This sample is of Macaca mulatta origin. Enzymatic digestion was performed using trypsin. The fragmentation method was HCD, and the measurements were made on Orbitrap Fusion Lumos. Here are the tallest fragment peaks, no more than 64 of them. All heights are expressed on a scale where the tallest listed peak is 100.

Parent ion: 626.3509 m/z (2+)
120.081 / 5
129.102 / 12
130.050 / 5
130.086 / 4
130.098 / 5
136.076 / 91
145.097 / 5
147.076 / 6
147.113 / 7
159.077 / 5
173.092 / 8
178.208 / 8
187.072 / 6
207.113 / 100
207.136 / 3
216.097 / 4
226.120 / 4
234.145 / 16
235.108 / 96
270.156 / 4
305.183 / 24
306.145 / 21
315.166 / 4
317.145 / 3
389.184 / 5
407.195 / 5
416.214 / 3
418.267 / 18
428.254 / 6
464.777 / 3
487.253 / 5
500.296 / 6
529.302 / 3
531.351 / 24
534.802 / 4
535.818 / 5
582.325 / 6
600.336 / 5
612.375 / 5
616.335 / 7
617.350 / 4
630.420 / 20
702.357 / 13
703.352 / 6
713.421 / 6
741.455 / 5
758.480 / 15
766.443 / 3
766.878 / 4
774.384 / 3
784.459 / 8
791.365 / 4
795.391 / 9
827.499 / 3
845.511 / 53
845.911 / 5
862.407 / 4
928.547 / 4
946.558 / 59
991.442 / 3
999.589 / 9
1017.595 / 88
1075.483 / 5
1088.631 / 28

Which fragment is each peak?
y1-H2O = 129.102; y1-NH3 = 130.086; immonium Y = 136.076; internal AT-CO = 145.097; y1 = 147.113; internal AS = 159.077; internal AT = 173.092; a2 = 207.113; internal SQ = 216.097; y2 = 234.145; b2 = 235.108; y3 = 305.183; b3 = 306.145; internal SQV = 315.166; internal TSQ = 317.145; b4-H2O = 389.184; b4 = 407.195; internal TSQV = 416.214; y4 = 418.267; internal SQVL = 428.254; y9-H2O++ = 464.777; y10-H2O++ = 500.296; y5 = 531.351; y11-H2O++ = 535.818; precursor-H2O++ = 617.350; y6 = 630.420; y7-NH3 = 741.455; y7 = 758.480; y8-H2O = 827.499; y8 = 845.511; y9-H2O = 928.547; y9 = 946.558; y10-H2O = 999.589; y10 = 1017.595; y11 = 1088.631

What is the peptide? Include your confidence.
YAATSQVLLASK, probability 99%

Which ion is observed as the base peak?
mz=207.113; ion=a2; description=the first 2 residues (YA), charge 1+, minus CO

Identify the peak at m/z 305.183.
m/z 305.183 is labelled y3, which refers to the last 3 residues (ASK), charge 1+.